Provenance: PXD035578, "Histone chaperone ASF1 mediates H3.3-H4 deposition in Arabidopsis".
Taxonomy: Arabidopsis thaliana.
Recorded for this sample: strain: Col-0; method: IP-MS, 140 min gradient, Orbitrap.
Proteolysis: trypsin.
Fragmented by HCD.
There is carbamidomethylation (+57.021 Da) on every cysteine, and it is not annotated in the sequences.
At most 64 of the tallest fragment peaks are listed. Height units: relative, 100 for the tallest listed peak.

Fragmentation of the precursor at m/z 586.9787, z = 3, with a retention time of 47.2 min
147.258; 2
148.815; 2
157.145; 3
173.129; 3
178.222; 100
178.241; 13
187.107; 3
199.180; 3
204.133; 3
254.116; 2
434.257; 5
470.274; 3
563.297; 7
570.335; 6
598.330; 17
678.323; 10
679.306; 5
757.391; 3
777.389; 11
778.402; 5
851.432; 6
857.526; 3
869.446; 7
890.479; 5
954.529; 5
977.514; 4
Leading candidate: LREAQPSSIVDEMRK
Match confidence: 0.99
Chemical formula: C73H127N23O25S | Intensity explained: 35% | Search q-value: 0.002 | Residues the ladder does not order: L1-A4, P6-S7, M13-K15
Fragment ions: 434.26 [y3], 470.27 [b4], 563.30 [y4], 570.34 [a5], 598.33 [b5], 678.32 [y5], 777.39 [y6], 851.43 [b8-H2O], 869.45 [b8], 890.48 [y7], 977.51 [y8]